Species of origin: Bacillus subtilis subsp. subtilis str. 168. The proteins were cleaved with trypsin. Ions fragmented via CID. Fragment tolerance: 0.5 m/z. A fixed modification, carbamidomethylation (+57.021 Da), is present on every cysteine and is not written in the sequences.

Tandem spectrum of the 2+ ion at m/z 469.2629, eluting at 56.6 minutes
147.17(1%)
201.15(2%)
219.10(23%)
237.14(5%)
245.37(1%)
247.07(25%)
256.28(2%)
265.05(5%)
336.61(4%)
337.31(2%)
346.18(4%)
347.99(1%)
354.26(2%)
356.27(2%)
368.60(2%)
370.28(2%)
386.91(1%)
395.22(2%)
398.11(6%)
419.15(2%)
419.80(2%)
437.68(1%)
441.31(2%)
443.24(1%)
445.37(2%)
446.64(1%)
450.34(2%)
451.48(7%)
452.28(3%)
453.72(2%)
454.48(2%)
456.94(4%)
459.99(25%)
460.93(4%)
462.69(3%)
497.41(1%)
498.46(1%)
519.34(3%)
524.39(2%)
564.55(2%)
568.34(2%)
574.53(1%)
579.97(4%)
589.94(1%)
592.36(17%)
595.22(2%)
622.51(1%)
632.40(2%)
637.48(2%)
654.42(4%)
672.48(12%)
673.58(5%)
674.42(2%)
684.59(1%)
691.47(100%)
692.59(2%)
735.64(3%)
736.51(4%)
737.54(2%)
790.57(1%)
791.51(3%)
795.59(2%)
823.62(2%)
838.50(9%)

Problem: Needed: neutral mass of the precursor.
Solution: 936.511 Da; that is (m/z − 1.00728) times 2.

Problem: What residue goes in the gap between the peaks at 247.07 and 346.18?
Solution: Subtraction gives 99.11, which matches the residue mass of valine (V) (99.07).

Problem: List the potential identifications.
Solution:
1. VFVNMTVK - very strong, 99%

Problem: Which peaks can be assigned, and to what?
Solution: 219.10 a2; 247.07 b2; 346.18 b3; 419.80 y7^2; 592.36 y5; 691.47 y6; 692.59 y6 isotope; 791.51 b7; 838.50 y7

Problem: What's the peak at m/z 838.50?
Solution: m/z 838.50 corresponds to y7, i.e. the last 7 residues (FVNMTVK), charge 1+.